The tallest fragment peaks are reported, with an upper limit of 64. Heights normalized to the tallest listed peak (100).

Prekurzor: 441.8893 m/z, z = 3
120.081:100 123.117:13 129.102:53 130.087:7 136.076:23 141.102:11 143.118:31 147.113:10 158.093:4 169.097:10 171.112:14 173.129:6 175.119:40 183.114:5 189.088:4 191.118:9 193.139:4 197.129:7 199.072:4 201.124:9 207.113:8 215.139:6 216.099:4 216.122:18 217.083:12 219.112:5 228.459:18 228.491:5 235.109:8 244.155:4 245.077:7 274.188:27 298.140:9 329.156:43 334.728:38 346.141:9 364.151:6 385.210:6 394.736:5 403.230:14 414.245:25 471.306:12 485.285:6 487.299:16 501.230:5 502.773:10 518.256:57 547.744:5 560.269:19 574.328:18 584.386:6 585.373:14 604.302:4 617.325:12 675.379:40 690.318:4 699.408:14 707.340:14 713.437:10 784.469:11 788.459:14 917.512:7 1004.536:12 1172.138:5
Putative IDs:
* KNTTDFVDEVR (confidence 0.99)
PTMs: none
Theoretical neutral mass: 1322.6466 Da
Error: -0.4 ppm
Matched intensity: 33%
Cleavages seen: 6 of 10
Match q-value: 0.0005
Taxon: Homo sapiens
Order not shown by the fragments: K1-D5
Peak assignments: 120.081 [immonium F], 518.256 [y4], 175.119 [y1], 274.188 [y2], 560.269 [b5], 403.230 [y3], 707.340 [b6], 617.325 [y5], 346.141 [internal-TDF-H2O], 364.151 [internal-TDF], 501.230 [y4-NH3], 158.093 [y1-NH3], 690.318 [b6-NH3]

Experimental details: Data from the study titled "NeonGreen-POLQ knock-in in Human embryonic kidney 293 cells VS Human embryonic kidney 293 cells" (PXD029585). The sample under study is from Homo sapiens. Proteins were subjected to digestion with trypsin. Fragmentation: HCD; instrument: Orbitrap Exploris 480.